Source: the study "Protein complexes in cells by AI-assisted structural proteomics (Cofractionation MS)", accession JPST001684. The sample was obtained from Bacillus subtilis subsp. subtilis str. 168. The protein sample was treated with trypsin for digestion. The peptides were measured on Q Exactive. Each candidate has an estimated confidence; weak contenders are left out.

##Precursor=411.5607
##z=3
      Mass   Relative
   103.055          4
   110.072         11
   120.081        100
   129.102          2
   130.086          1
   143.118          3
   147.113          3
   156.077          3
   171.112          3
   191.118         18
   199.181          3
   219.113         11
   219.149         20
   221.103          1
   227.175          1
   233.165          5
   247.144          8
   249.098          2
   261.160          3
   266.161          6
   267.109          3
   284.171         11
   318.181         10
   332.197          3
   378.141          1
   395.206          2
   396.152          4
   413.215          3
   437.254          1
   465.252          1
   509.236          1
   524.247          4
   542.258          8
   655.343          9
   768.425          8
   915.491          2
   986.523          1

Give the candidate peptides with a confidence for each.
FVAFLIEEHK 0.99

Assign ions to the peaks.
110.072 Imm-H | 120.081 Imm-F | 129.102 y1-H2O | 130.086 y1-NH3 | 143.118 VA-CO internal | 147.113 y1 | 171.112 VA internal | 191.118 AF-CO internal | 199.181 LI-CO internal | 219.113 AF internal | 219.149 a2 | 227.175 LI internal | 233.165 FL-CO internal | 247.144 b2 | 249.098 EH-H2O internal | 261.160 FL internal | 266.161 y2-H2O | 267.109 EH internal | 284.171 y2 | 318.181 b3 | 332.197 AFL internal | 378.141 EEH-H2O internal | 395.206 y3-H2O | 396.152 EEH internal | 413.215 y3 | 437.254 a4 | 465.252 b4 | 509.236 IEEH internal | 524.247 y4-H2O | 542.258 y4 | 655.343 y5 | 768.425 y6 | 915.491 y7 | 986.523 y8

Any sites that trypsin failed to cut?
No missed sites.

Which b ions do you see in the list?
b2, b3 and b4.